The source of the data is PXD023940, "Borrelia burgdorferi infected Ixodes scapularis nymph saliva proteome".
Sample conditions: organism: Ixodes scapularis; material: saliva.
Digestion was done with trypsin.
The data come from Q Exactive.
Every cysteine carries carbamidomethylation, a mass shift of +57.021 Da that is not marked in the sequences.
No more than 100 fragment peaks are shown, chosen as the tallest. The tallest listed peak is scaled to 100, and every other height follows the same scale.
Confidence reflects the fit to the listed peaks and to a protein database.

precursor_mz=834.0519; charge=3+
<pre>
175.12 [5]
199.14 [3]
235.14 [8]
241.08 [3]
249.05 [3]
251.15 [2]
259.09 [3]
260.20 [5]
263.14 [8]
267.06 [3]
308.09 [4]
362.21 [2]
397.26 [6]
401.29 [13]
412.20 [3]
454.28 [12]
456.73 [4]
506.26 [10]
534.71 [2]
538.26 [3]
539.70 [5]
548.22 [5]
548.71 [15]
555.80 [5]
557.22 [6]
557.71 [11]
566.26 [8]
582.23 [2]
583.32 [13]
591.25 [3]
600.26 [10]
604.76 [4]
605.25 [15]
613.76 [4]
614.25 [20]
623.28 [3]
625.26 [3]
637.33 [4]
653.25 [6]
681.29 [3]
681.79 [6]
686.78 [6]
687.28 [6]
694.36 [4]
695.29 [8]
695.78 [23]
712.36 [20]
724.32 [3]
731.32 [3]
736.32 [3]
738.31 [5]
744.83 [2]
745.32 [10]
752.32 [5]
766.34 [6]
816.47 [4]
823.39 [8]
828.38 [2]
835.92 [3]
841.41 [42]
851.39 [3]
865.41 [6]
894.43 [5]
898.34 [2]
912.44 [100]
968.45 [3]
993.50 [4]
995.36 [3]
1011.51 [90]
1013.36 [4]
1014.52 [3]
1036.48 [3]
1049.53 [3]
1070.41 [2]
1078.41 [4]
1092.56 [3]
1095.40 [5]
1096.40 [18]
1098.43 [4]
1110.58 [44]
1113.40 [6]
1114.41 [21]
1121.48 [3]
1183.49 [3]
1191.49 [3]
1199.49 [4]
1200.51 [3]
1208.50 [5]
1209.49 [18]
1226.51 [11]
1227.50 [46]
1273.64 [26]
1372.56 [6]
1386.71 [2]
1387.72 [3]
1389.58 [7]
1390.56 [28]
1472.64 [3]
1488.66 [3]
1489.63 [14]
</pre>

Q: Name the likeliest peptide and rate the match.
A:
* EEGLHGN[+0.9840]CDTLYVVAEEEGHLK, 99%

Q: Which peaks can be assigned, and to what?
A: 260.20 y2; 397.26 y3; 454.28 y4; 583.32 y5; 712.36 y6; 841.41 y7; 912.44 y8; 456.73 y8²⁺; 1011.51 y9; 506.26 y9²⁺; 1110.58 y10; 555.80 y10²⁺; 1273.64 y11; 637.33 y11²⁺; 1036.48 y18²⁺; 259.09 b2; 566.26 b5; 623.28 b6; 738.31 b7; 898.34 b8; 1013.36 b9; 1114.41 b10; 557.71 b10²⁺; 1227.50 b11; 614.25 b11²⁺; 1390.56 b12; 695.78 b12²⁺; 1489.63 b13; 745.32 b13²⁺; 694.36 y6-H2O; 823.39 y7-H2O; 412.20 y7-H2O²⁺; 894.43 y8-H2O; 993.50 y9-H2O; 241.08 b2-H2O; 995.36 b9-H2O; 1096.40 b10-H2O; 548.71 b10-H2O²⁺; 1209.49 b11-H2O; 605.25 b11-H2O²⁺; 1372.56 b12-H2O; 686.78 b12-H2O²⁺; 736.32 b13-H2O²⁺; 538.26 a5; 1199.49 a11; 828.38 prec-NH3³⁺; 199.14 internal VV; 235.14 internal YV-CO; 251.15 internal LH; 263.14 internal YV; 362.21 internal YVV; 687.28 b12-H2O²⁺ iso1

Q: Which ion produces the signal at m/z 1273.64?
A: For m/z 1273.64, the assignment is y11: the last 11 residues (YVVAEEEGHLK), charge 1+.

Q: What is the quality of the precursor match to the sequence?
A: The theoretical value, m/z 834.0481, yields a relative error of +4.6 ppm.

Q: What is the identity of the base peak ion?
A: The peak at m/z 912.44 is the ion y8, which here means the last 8 residues (AEEEGHLK), charge 1+.

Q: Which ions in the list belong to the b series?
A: b2, b5, b6, b7, b8, b9, b10, b11, b12 and b13.